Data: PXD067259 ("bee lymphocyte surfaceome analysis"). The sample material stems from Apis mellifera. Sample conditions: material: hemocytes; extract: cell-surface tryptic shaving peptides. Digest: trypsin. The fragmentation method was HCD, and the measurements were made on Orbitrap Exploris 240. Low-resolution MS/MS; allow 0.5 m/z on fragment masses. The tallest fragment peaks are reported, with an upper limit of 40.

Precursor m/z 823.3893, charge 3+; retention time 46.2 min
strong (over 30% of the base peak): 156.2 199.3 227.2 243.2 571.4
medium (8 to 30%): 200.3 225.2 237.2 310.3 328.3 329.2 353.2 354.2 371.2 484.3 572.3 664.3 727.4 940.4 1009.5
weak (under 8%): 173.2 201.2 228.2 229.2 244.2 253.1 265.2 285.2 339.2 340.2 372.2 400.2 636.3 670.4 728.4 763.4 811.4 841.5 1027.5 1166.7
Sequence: LITYFDHFESM(+15.99)LNNGVSIQSH
Estimated probability: 99%
Formula: C110H162N28O35S | Calculated monoisotopic mass: 2467.1478 Da | Share of listed intensity explained: 76% | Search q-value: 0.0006 | Protein: Hexamerin 70b (Hex70b, Q6J4Q1) | Residues: 458-478 | Taxon: Apis mellifera | Neutral mass: 2467.146 Da | Peptide ends: one end was not made by the enzyme | Order not shown by the fragments: Y4-E9, S10-N13
Identified fragments: y1 (156.2), a2 (199.3), y2-H2O (225.2), b2 (227.2), y2 (243.2), b3-H2O (310.3), b3 (328.3), y3-H2O (353.2), y3-NH3 (354.2), y3 (371.2), y3 13C (372.2), y4 (484.3), y5 (571.4), y5 13C (572.3), y6 (670.4), y7 (727.4), y7 13C (728.4), y8 (841.5), b16-H2O++ (940.4), a8 (1009.5), b9 (1166.7)